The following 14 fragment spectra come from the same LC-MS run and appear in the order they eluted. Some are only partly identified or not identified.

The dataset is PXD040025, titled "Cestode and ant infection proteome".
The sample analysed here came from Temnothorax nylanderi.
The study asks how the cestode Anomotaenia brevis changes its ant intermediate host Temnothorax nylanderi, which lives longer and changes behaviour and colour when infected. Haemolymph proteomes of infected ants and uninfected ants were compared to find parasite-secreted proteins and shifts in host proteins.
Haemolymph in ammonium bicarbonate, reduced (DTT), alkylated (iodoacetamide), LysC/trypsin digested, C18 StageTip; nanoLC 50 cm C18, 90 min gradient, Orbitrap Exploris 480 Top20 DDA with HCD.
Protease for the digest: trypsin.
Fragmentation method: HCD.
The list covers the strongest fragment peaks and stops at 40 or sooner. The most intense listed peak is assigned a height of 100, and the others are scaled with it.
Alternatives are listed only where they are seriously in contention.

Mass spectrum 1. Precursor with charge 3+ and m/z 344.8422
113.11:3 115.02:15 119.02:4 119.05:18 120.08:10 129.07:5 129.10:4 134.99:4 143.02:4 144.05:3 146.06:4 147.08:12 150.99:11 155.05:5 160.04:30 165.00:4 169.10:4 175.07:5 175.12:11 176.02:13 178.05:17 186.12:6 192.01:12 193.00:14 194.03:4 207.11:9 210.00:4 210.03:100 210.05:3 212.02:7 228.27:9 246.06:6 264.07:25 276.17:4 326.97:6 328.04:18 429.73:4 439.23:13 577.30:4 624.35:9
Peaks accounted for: 175.12 [y1 +R]; 276.17 [y2 +T]; 439.23 [y3 +Y]; 624.35 [y4 +K[Carbamidomethyl]]; 429.73 [y6(2+) +SF]; 175.07 [b2 +SS]; 147.08 [a2]; 120.08 [Imm-F]
Ranking:
* SSSFK[Carbamidomethyl]YTR [favoured]

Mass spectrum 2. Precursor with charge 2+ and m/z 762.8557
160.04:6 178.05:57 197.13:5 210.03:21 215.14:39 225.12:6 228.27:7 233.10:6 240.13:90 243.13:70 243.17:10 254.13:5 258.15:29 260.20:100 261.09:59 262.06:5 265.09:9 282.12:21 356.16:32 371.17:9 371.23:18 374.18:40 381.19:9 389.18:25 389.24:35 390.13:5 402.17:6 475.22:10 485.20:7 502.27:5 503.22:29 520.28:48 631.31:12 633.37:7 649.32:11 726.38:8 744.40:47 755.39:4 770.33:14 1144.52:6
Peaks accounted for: no ion series assigned
Ranking: unidentified

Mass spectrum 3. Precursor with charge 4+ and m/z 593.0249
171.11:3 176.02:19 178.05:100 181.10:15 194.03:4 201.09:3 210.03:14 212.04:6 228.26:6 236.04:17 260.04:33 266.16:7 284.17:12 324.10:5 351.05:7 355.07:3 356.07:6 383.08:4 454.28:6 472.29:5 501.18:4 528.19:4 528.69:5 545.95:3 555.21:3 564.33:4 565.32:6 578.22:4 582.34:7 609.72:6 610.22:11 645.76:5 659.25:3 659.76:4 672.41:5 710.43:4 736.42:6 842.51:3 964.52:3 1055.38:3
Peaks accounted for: 284.17 [y2 +HK]; 454.28 [y4 +AV]; 582.34 [y5 +Q]; 324.10 [b2 +YC[Carbamidomethyl]]; 609.72 [b9(2+)]; 659.25 [b10(2+) +V]; 266.16 [y2-H2O]; 565.32 [y5-NH3]; 736.42 [y6-NH3]; 964.52 [y8-NH3]; 659.76 [b10(2+) isotope]
Ranking:
* YC[Carbamidomethyl]QEHPC[Carbamidomethyl]ENVAEVK[Carbamyl]QAVHK [outside chance]

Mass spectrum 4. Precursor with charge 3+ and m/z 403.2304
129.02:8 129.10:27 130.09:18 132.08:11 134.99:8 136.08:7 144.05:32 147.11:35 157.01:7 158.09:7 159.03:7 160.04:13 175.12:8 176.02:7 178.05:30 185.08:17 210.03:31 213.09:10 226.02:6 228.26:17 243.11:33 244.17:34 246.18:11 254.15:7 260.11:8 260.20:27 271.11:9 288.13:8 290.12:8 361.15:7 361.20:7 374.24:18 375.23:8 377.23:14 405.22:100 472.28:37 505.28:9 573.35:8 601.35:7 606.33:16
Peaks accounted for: 147.11 [y1 +K]; 246.18 [y2 +V]; 374.24 [y4 +GA]; 505.28 [y5 +M]; 606.33 [y6 +T]; 405.22 [b3 +RTF]; 601.35 [b5 +PV]; 129.10 [y1-H2O]; 130.09 [y1-NH3]; 377.23 [a3]; 573.35 [a5]; 260.11 [int MGA]; 290.12 [int TMG]; 361.15 [int TMGA]
Ranking:
* RTFPVTMGAVK at M+1 [secure]
Formula: C54H91N15O14S
Share of listed intensity explained: 42%
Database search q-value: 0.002
From protein: Vitellogenin-2-like (LOC112466671, A0A6J1R8W1)

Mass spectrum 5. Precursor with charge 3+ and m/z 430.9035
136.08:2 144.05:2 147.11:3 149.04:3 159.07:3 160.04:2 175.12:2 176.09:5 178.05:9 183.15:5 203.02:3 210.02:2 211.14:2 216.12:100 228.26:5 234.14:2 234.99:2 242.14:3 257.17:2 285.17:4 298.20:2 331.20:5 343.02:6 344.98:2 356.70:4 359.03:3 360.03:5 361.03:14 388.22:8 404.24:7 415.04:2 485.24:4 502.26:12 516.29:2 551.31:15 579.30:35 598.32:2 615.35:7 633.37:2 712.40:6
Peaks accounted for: 147.11 [y1 +K]; 234.14 [y2 +S]; 331.20 [y3 +P]; 388.22 [y4 +G]; 502.26 [y5 +N]; 615.35 [y6 +L]; 712.40 [y7 +P]; 356.70 [y7(2+)]; 285.17 [b2 +[Carbamidomethyl]-RA]; 579.30 [b4 +FF]; 485.24 [y5-NH3]; 598.32 [y6-NH3]; 257.17 [a2]; 404.24 [a3]; 551.31 [a4]
Ranking:
* [Carbamidomethyl]-RAFFPLNGPSK [favoured]

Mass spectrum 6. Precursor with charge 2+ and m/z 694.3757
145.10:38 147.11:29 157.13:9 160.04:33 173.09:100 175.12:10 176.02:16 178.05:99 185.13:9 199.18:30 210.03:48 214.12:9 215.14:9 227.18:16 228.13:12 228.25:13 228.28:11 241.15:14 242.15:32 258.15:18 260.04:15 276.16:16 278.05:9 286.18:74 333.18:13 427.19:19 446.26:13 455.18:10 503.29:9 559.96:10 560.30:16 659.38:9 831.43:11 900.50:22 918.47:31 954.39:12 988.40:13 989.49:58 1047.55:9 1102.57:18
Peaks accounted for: 147.11 [y1 +K]; 333.18 [y2 +E[Carbamidomethyl]]; 446.26 [y3 +I]; 560.30 [y4 +N]; 831.43 [y7 +GDV]; 989.49 [y9 +AS]; 1102.57 [y10 +I]; 173.09 [b2 +TA]; 286.18 [b3 +L]; 145.10 [a2]; 157.13 [int AL-CO]; 185.13 [int AL]; 199.18 [int LI-CO]; 214.12 [int VN]; 227.18 [int LI]; 228.13 [int NI]
Ranking:
* TALIASGDVNIE[Carbamidomethyl]K [uncertain]

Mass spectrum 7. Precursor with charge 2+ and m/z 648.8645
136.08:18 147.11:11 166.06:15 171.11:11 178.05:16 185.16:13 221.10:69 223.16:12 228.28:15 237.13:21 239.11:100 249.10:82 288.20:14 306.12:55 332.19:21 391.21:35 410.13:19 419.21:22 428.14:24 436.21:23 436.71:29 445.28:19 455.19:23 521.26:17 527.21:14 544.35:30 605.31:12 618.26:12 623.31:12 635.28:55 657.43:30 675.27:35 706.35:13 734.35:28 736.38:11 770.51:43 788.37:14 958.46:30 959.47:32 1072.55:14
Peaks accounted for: 147.11 [y1 +K]; 332.19 [y3 +NA]; 445.28 [y4 +L]; 544.35 [y5 +V]; 657.43 [y6 +I]; 770.51 [y7 +L]; 428.14 [b5]; 527.21 [b6 +V]; 410.13 [b5-H2O]
Ranking:
* D[Dehydrated]GESGVLIVLNAK [uncertain]
* DGES[Dehydrated]GVLIVLNAK [outside chance]
* DGE[Dehydrated]SGVLIVLNAK [outside chance]
Localization is not certain.

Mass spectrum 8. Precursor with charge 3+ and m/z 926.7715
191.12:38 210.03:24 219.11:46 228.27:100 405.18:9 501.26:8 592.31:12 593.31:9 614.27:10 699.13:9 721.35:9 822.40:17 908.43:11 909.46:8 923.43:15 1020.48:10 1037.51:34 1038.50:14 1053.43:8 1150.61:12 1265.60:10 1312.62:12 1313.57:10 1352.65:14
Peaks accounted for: 592.31 [y5]; 721.35 [y6 +E]; 822.40 [y7 +T]; 923.43 [y8 +T]; 1037.51 [y9 +N]; 1265.60 [y11 +DL]; 1352.65 [y12 +S]; 219.11 [b2 +FA]; 1020.48 [y9-NH3]; 191.12 [a2]
Ranking:
* FAVDAATDKYDDLSDLNTTEMNSIK at M+1 [probable]
Formula: C118H185N29O46S
Share of listed intensity explained: 45%
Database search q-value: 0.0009

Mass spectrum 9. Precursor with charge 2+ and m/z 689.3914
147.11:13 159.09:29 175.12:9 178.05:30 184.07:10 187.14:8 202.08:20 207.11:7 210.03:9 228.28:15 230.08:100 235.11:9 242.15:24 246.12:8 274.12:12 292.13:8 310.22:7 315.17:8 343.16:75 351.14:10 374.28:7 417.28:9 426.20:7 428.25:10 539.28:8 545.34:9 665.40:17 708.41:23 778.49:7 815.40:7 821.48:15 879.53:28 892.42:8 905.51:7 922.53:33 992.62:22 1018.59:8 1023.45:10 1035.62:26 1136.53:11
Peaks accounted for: 147.11 [y1 +K]; 417.28 [y3 +K[Carbamyl]V]; 545.34 [y4 +Q]; 708.41 [y5 +Y]; 821.48 [y6 +I]; 922.53 [y7 +T]; 1035.62 [y8 +L]; 230.08 [b2 +ND]; 343.16 [b3 +I]; 905.51 [y7-NH3]; 1018.59 [y8-NH3]; 539.28 [b5-H2O]; 202.08 [a2]; 315.17 [a3]; 292.13 [int YQ]
Ranking:
* NDILTIYQK[Carbamyl]VK [probable]
Formula: C62H104N16O19
Precursor mass error: +1.4 ppm
Share of listed intensity explained: 53%
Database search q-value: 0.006

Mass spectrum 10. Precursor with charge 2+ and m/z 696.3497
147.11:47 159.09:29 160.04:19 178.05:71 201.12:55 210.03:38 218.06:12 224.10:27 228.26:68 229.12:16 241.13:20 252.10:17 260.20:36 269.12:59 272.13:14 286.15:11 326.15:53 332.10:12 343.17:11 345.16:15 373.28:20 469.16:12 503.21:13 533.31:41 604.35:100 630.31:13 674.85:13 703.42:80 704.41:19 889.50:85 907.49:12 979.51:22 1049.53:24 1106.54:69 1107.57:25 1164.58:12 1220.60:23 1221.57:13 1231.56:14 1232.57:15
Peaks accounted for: 147.11 [y1 +K]; 260.20 [y2 +L]; 373.28 [y3 +I]; 533.31 [y4 +C[Carbamidomethyl]]; 604.35 [y5 +A]; 703.42 [y6 +V]; 889.50 [y7 +W]; 1049.53 [y8 +C[Carbamidomethyl]]; 1106.54 [y9 +G]; 1220.60 [y10 +N]; 286.15 [b2 +K[Carbamyl]N]; 343.17 [b3 +G]; 503.21 [b4 +C[Carbamidomethyl]]; 269.12 [b2-NH3]; 326.15 [b3-NH3]; 218.06 [int GC[Carbamidomethyl]]; 332.10 [int NGC[Carbamidomethyl]]; 345.16 [int AC[Carbamidomethyl]I]; 159.09 [Imm-W]
Ranking:
* K[Carbamyl]NGC[Carbamidomethyl]WVAC[Carbamidomethyl]ILK [uncertain]
* [Carbamyl]-KNGC[Carbamidomethyl]WVAC[Carbamidomethyl]ILK [uncertain]
Localization is not certain.
From protein: Pheromone-binding protein Gp-9 (DBV15_09922, A0A4V3S9U5)

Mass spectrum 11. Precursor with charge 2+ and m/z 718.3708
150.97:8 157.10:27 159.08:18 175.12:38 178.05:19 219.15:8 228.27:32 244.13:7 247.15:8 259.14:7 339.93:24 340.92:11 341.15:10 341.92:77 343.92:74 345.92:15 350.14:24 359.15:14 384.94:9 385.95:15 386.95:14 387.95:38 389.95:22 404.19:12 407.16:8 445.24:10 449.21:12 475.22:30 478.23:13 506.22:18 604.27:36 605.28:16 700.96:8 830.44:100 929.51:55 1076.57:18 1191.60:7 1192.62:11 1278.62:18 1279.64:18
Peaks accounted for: 175.12 [y1 +R]; 404.19 [y3 +ND]; 475.22 [y4 +A]; 604.27 [y5 +E]; 830.44 [y7 +IL]; 929.51 [y8 +V]; 1076.57 [y9 +F]; 1191.60 [y10 +D]; 1278.62 [y11 +S]; 157.10 [b2 +GV]; 244.13 [b3 +S]; 359.15 [b4 +D]; 506.22 [b5 +F]; 341.15 [b4-H2O]; 478.23 [a5]; 219.15 [int FV-CO]; 247.15 [int FV]; 350.14 [int SDF]; 449.21 [int VSDF]
Ranking:
* GVSDFVILEANDR at M+1 [secure]
Formula: C62H99N17O22
Share of listed intensity explained: 50%
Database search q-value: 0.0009

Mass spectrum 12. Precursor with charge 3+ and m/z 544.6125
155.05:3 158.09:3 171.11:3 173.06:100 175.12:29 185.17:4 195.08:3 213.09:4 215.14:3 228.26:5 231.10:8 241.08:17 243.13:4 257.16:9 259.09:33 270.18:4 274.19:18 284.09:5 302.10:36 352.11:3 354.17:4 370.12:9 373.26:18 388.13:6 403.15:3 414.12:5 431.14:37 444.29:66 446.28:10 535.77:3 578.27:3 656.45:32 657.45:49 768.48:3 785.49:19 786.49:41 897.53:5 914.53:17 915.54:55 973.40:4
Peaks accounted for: 175.12 [y1 +R]; 446.28 [y4 +SIA]; 973.40 [b9]; 158.09 [y1-NH3]; 578.27 [b6-H2O]
Ranking:
* HSGNLSFDDIVSIAR at M+1 [outside chance]

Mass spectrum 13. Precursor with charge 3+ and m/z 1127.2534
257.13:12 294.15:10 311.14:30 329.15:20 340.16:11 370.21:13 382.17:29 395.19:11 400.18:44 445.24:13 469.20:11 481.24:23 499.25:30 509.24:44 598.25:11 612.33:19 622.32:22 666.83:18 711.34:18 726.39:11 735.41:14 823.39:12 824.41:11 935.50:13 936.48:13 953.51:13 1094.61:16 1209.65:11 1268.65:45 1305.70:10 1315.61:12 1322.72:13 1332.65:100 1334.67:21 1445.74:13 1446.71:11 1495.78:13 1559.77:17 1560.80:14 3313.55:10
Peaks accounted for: 294.15 [y2 +M[Oxidation]K]; 395.19 [y3 +T]; 509.24 [y4 +N]; 622.32 [y5 +I]; 735.41 [y6 +L]; 1332.65 [y11]; 666.83 [y11(2+)]; 1445.74 [y12 +L]; 1559.77 [y13 +N]; 329.15 [b3 +EAQ]; 400.18 [b4 +A]; 499.25 [b5 +V]; 612.33 [b6 +I]; 726.39 [b7 +N]; 953.51 [b9 +NL]; 1322.72 [b13]; 445.24 [y4-CH4SO]; 1268.65 [y11-CH4SO]; 1315.61 [y11-NH3]; 1495.78 [y13-CH4SO]; 311.14 [b3-H2O]; 382.17 [b4-H2O]; 481.24 [b5-H2O]; 823.39 [b8-NH3]; 935.50 [b9-H2O]; 936.48 [b9-NH3]; 1305.70 [b13-NH3]; 1560.80 [b15-H2O]; 257.13 [int QQ]; 340.16 [int PNQ]; 370.21 [int QLQ]; 598.25 [int PNQEE]
Ranking:
* EAQAVINNLGAQLQQQLNLPNQEELINTM[Oxidation]K at M+1 [secure]
Formula: C143H240N42O50S
Share of listed intensity explained: 86%
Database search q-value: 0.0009

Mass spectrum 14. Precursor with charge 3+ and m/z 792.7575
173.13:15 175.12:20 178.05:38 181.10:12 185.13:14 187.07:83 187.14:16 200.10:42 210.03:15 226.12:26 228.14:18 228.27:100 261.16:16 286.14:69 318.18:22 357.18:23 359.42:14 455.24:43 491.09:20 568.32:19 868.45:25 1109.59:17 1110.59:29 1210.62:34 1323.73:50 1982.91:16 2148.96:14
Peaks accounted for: 318.18 [y3 +NGK]; 455.24 [y4 +H]; 568.32 [y5 +L]; 868.45 [y7 +NW]; 1109.59 [y9 +IQ]; 1210.62 [y10 +T]; 1323.73 [y11 +L]; 187.07 [b2 +DA]; 286.14 [b3 +V]; 357.18 [b4 +A]; 185.13 [int AL]; 200.10 [int AQ]; 226.12 [int GPA]; 1110.59 [y9 isotope]
Ranking:
* DAVAQAGTGPALLTIQNWLHNGK at M+1 [probable]
Formula: C105H167N31O32
Share of listed intensity explained: 61%
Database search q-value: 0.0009